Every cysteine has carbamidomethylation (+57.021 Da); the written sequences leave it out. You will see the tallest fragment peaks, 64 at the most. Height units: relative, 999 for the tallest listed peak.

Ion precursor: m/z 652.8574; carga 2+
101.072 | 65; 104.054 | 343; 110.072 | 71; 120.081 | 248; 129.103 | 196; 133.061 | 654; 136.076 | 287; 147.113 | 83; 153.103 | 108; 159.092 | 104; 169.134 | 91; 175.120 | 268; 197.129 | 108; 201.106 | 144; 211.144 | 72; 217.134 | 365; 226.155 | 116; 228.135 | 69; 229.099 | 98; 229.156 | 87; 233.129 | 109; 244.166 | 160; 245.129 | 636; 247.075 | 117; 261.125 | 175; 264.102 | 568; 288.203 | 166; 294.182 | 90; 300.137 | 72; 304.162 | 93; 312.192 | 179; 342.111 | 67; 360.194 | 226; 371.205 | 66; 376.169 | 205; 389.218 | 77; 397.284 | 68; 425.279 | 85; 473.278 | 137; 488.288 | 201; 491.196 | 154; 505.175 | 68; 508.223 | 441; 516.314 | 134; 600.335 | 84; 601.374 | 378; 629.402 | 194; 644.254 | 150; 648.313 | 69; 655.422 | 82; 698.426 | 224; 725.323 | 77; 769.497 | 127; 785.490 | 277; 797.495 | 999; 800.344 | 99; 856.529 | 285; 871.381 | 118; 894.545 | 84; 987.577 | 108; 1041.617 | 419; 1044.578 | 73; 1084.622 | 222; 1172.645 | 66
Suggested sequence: KPYVLPVPFMN - secure, 99%
Chemical formula: C64H97N13O14S; Monoisotopic mass: 1303.6999 Da; Error: +0.3 ppm; Explained intensity: 64%; Protein match: Enolase (SMACR_00379, A0A8S8ZQ61); Protein positions: 142-152
Fragment matches: 104.054 = Imm-M, 120.081 = Imm-F, 133.061 = y1, 136.076 = Imm-Y, 169.134 = internal PV-CO, 197.129 = internal PV, 211.144 = internal LP, 217.134 = internal PF-CO, 226.155 = b2, 233.129 = internal PY-CO, 245.129 = internal PF, 247.075 = y2-NH3, 261.125 = internal PY, 264.102 = y2, 294.182 = internal PVP, 360.194 = internal PYV, 371.205 = b3-H2O, 376.169 = internal PFM, 389.218 = b3, 473.278 = internal PYVL, 488.288 = b4, 491.196 = y4-NH3, 508.223 = y4, 601.374 = b5, 698.426 = b6, 769.497 = a7, 797.495 = b7, 894.545 = b8, 1041.617 = b9

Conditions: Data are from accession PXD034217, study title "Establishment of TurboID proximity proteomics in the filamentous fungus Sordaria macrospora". Biological source: Sordaria macrospora. Experimental condition: material: mycelium; medium: Sordaria Westergaard's medium with 50 nM biotin and 40 mg/L arginine; time: 4 days growth; treatment: biotin boost 10 µM, 30 min; extract: biotin affinity purification (Strep-Tactin). Digest: trypsin. MS/MS acquired on Q Exactive HF. Fragments with a clear isotope pattern were recalculated as singly charged ions.